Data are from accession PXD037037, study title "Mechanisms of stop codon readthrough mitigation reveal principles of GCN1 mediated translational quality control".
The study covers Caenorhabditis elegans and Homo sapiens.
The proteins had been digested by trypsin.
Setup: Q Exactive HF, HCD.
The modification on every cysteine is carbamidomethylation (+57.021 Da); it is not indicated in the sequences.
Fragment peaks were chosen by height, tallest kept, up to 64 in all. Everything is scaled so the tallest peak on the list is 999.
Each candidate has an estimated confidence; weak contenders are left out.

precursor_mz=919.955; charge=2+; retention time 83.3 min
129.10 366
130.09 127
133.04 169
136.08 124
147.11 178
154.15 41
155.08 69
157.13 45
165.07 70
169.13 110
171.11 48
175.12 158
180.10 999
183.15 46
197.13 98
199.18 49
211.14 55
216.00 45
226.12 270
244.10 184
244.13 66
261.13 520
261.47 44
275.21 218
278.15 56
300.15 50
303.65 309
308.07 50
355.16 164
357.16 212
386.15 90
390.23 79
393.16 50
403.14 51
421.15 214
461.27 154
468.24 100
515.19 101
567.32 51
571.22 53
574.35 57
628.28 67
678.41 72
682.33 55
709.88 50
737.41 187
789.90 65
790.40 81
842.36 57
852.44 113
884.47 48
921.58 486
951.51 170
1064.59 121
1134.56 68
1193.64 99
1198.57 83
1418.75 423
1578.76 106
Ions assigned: 147.11 (y1+), 275.21 (y2+), 390.23 (y3+), 461.27 (y4+), 574.35 (y5+), 737.41 (y6+), 852.44 (y7+), 951.51 (y8+), 1064.59 (y9+), 1193.64 (y10+), 1418.75 (y12+), 709.88 (y12++), 1578.76 (y13+), 789.90 (y13++), 261.13 (b2+), 421.15 (b3+), 129.10 (y1-H2O+), 130.09 (y1-NH3+), 197.13 (b2-CH4SO+), 357.16 (b3-CH4SO+), 403.14 (b3-H2O+), 393.16 (a3+), 300.15 (IAD internal), 355.16 (PQE internal), 468.24 (PQEI internal), 515.19 (CPQE internal), 682.33 (PQEIVD internal), 133.04 (immonium C(cam)), 136.08 (immonium Y), 790.40 (y13++ M+1)
Proposed peptide: LM[Oxidation]CPQEIVDYIADKK (confidence 0.99)
Modifications: oxidation on M2; Chemical formula: C80H131N19O26S2; Theoretical neutral mass: 1837.8954 Da; Cleavages seen: 12 of 14; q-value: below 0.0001; Protein match: Acyl carrier protein, mitochondrial (NDUFAB1, O14561); Residues: 138-152; Precursor neutral mass: 1837.895 Da; Order not shown by the fragments: L1-M2, P4-Q5